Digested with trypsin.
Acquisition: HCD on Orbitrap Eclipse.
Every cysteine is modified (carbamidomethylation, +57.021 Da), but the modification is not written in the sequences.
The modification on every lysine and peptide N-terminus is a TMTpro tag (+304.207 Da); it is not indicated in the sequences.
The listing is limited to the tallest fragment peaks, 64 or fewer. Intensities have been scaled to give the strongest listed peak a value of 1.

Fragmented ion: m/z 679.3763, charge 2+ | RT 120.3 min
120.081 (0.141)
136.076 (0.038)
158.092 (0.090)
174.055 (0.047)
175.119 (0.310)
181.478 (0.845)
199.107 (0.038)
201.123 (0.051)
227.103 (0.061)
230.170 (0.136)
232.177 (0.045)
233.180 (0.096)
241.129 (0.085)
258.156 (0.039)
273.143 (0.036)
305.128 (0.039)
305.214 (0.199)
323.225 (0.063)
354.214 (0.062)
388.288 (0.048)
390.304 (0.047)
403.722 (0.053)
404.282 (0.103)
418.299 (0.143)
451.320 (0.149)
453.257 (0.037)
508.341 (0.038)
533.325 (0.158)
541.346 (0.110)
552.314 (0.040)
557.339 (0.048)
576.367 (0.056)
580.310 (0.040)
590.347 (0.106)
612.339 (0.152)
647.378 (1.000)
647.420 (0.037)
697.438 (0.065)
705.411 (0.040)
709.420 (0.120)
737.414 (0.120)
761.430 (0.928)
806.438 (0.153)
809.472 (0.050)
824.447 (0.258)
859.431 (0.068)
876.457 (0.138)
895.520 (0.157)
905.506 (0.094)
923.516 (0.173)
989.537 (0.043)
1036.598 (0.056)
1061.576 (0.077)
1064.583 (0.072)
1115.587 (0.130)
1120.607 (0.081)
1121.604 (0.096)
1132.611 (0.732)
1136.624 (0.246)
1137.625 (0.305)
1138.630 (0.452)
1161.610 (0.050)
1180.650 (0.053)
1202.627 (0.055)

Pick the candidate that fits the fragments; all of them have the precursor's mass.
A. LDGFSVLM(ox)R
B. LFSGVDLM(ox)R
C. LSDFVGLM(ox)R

A, sequence LDGFSVLM(ox)R.

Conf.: near certain
Fragment matches:
120.081: imm(F)
158.092: y1-NH3
175.119: y1
258.156: y2-CH4SO
305.128: y2-NH3
305.214: intact tag
390.304: a1
418.299: b1
533.325: b2
557.339: y5-CH4SO
590.347: b3
647.378: prec-CH4SO++
709.420: a4
737.414: b4
761.430: y7-CH4SO
806.438: b5-H2O
824.447: b5
876.457: y8-CH4SO
895.520: a6
905.506: b6-H2O
923.516: b6
1036.598: b7